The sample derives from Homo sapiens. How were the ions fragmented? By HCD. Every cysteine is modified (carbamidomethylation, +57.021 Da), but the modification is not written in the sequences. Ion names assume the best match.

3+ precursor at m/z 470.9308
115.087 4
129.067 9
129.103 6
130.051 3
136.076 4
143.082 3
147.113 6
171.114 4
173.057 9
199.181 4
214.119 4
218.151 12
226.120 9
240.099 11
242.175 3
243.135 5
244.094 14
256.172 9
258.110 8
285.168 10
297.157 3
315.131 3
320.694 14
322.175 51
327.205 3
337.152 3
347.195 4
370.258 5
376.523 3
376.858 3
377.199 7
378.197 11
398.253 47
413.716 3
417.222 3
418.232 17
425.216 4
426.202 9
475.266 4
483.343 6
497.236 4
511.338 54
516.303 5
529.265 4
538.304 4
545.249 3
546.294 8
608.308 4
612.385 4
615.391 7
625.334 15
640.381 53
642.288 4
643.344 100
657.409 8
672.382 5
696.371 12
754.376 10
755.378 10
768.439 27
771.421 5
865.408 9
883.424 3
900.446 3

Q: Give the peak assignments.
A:
  147.113 y1 +K
  218.151 y2 +A
  347.195 y3 +E
  418.232 y4 +A
  546.294 y5 +Q
  643.344 y6 +P
  322.175 y6(2+)
  900.446 y8 +EQ
  285.168 b2 +RQ
  398.253 b3 +L
  511.338 b4 +L
  256.172 b4(2+)
  640.381 b5 +E
  320.694 b5(2+)
  768.439 b6 +Q
  129.103 y1-18
  529.265 y5-17
  625.334 y6-18
  754.376 y7-17
  377.199 y7-18(2+)
  883.424 y8-17
  370.258 a3
  483.343 a4
  612.385 a5
  226.120 int(QP)
  240.099 int(EQ-18)
  243.135 int(LE)
  258.110 int(EQ)
  297.157 int(PQA)
  425.216 int(QPQA)
  426.202 int(PQAE)
  497.236 int(PQAEA)

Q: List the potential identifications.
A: RQLLEQPQAEAK (confidence 0.99)